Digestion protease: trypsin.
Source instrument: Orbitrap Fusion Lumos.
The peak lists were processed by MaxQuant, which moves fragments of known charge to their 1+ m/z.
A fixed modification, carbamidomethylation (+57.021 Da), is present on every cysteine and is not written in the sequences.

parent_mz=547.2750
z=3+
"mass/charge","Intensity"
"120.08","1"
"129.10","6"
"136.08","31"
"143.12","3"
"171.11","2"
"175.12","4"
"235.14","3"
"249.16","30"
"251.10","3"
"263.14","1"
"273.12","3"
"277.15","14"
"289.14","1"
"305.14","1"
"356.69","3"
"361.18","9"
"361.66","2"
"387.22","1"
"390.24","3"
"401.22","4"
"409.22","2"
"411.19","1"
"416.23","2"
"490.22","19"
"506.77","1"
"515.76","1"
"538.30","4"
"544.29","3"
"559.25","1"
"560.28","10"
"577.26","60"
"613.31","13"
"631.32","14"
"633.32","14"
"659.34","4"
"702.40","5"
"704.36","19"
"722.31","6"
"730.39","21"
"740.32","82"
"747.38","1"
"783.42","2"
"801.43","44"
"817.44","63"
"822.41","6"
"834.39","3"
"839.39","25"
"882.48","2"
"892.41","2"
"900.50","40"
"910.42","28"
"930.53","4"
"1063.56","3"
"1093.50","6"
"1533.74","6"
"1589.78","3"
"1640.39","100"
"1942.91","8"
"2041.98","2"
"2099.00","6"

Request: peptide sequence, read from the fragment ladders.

The uncharged mass of the precursor at m/z 547.2750 (3+) is 1638.803 Da.

y series (read from the C-terminus; start 19.018, water plus a proton):
y1 175.12: +156.10 = R
y(n) 361.18: +186.06 = a gap that could be W, or A + D, or E + G
y(n) 490.22: +129.04 = E
y(n) 577.26: +87.04 = S
y(n) 740.32: +163.06 = Y
y(n) 839.39: +99.07 = V
y(n) 910.42: +71.03 = A
MH+ exceeds the last y ion by 729.39, corresponding to a gap that this step does not resolve

b ions: N-terminus first, starting mass one proton (1.007):
b(n) 416.23: +415.22 = a gap that this step does not resolve
b(n) 544.29: +128.06 = Q
b(n) 631.32: +87.03 = S
b(n) 730.39: +99.07 = V
b(n) 801.43: +71.04 = A
b(n) 900.50: +99.07 = V
b(n) 1063.56: +163.06 = Y

From these steps alone: [gap 415.22]QSVAVYSE[gap 186.06]R.

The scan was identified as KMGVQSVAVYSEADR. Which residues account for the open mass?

KMGV accounts for the 415.22 gap (calc. 415.225).
AD accounts for the 186.06 gap (calc. 186.064).
Calculated mass 1638.804 Da; observed 1638.803 Da.

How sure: confident, 99%
Fragment annotation:
y6: 740.32
y5: 577.26
b8: 801.43
b9: 900.50
immonium Y: 136.08
y8: 910.42
y7: 839.39
b7: 730.39
y4: 490.22
b6: 631.32
b6-H2O: 613.31
y3: 361.18
y6-H2O: 722.31
a7: 702.40
y1: 175.12
b8²⁺: 401.22
internal-VY-CO: 235.14
y2-NH3: 273.12
b7-H2O²⁺: 356.69
internal-YS: 251.10
b10: 1063.56
internal-VA-CO: 143.12
b5: 544.29
y6-H2O²⁺: 361.66
internal-VA: 171.11
b9-H2O: 882.48
b4: 416.23
y8-H2O: 892.41
b8-H2O: 783.42
y7-H2O²⁺: 411.19
internal-VY: 263.14
y5-H2O: 559.25